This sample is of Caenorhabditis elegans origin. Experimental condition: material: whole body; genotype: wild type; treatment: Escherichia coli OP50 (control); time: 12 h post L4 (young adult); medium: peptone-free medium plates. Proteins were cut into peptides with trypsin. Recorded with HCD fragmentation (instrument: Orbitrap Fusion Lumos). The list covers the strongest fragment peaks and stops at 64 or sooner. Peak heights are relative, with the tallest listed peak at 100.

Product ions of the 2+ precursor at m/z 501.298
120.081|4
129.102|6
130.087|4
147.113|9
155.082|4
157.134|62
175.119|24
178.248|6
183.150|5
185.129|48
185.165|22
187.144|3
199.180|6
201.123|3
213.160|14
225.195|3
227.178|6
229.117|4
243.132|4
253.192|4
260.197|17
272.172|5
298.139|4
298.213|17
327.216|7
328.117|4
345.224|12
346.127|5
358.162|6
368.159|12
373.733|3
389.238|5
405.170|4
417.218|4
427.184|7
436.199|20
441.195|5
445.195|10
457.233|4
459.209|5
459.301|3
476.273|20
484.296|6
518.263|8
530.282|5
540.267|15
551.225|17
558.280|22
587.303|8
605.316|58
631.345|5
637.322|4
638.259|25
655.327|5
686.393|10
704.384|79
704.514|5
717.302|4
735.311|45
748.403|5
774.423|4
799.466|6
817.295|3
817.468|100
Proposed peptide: ALLVESEIK, 99%
Elemental formula: C45H80N10O15
Calculated monoisotopic mass: 1000.5805 Da
Intensity explained: 59%
Backbone bonds with an ion: 7 of 8
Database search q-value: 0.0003
Source protein: CPG4 domain-containing protein (CELE_E01G4.6, G5EDV0)
Observed mass: 1000.581 Da
Fragment matches: 147.113 y1; 260.197 y2; 389.238 y3; 476.273 y4; 605.316 y5; 704.384 y6; 817.468 y7; 185.129 b2; 298.213 b3; 129.102 y1-H2O; 130.087 y1-NH3; 587.303 y5-H2O; 157.134 a2; 185.165 int LV-CO; 199.180 int LL-CO; 201.123 int VE-CO; 213.160 int LV; 227.178 int LL; 229.117 int VE; 328.117 int ESE-H2O; 346.127 int ESE; 445.195 int VESE; 459.209 int ESEI
Likely interfering peptide: IEDVTPIPSDC[Carbamidomethyl]TR/3 at m/z 501.58, with 175.119 y1; 243.132 b2; 358.162 b3; 436.199 y3; 457.233 b4; 551.225 y4; 558.280 b5; 638.259 y5; 655.327 b6; 735.311 y6